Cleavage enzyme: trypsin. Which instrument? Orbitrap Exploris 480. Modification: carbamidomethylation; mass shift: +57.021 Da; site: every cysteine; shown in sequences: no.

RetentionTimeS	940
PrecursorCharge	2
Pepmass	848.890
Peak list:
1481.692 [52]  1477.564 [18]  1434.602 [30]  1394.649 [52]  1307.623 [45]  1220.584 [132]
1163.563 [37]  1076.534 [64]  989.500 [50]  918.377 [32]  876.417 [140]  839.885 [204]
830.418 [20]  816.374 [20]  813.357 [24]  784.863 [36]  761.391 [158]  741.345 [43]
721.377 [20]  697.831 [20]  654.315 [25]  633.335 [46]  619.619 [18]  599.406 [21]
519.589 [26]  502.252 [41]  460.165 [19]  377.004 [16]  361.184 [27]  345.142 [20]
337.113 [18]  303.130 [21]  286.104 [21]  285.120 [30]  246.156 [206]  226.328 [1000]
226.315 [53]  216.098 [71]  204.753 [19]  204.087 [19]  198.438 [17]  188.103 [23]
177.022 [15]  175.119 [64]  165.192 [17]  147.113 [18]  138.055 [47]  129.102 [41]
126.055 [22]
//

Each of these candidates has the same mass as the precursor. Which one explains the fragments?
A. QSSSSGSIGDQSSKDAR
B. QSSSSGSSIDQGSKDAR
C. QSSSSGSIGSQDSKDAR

Pick B, QSSSSGSSIDQGSKDAR. Matched b and y fragment ions: 15 for A, 19 for B and 15 for C.

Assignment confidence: 99%
Peaks accounted for: y2 (246.156) | parent-18^2 (839.885) | y7 (761.391) | y8 (876.417) | y12 (1220.584) | b2 (216.098) | y10 (1076.534) | y1 (175.119) | y15 (1481.692) | y14 (1394.649) | y9 (989.500) | y6 (633.335) | y13 (1307.623) | y15^2 (741.345) | y11 (1163.563) | y16^2 (784.863) | b10-18 (918.377) | b3-18 (285.120) | b15-17 (1434.602) | y3 (361.184) | y13^2 (654.315) | a2 (188.103) | b3-17 (286.104) | b3 (303.130) | y14^2 (697.831) | b5-17 (460.165)